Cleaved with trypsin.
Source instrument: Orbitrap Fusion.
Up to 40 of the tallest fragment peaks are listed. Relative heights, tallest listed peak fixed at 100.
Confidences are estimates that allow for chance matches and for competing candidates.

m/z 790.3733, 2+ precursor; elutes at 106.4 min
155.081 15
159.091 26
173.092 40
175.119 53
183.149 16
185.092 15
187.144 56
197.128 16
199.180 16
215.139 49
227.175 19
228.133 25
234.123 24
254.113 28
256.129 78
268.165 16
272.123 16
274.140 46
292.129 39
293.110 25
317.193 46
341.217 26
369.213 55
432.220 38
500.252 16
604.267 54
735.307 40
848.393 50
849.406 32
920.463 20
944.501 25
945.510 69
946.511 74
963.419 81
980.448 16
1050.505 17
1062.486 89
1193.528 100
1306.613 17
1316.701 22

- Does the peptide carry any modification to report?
  Modifications to report: none.

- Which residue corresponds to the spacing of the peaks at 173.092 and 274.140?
  With a residue mass of 101.048, threonine (T) matches the gap of 101.048.

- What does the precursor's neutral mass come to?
  The expression (m/z − 1.00728) × 2 evaluates to 1578.732 Da.

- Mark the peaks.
  1193.528 (y11) | 1062.486 (y10) | 963.419 (y9) | 256.129 (b3-18) | 187.144 (internal-TI-28) | 369.213 (b4-18) | 604.267 (y6) | 175.119 (y1) | 848.393 (y8) | 215.139 (internal-TI) | 274.140 (b3) | 317.193 (y3) | 735.307 (y7) | 173.092 (b2) | 432.220 (y4) | 1306.613 (y12) | 197.128 (internal-TI-18) | 500.252 (b5-18) | 155.081 (b2-18)

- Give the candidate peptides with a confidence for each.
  {"TATIMVDLMGDDAAR": "99%"}

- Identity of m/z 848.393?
  mz=848.393; ion=y8; description=the last 8 residues (LMGDDAAR), charge 1+

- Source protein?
  inorganic diphosphatase (ppaC, Q5LNQ6, Ruegeria pomeroyi), residues 119 to 133.

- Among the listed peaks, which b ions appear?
  b2 and b3.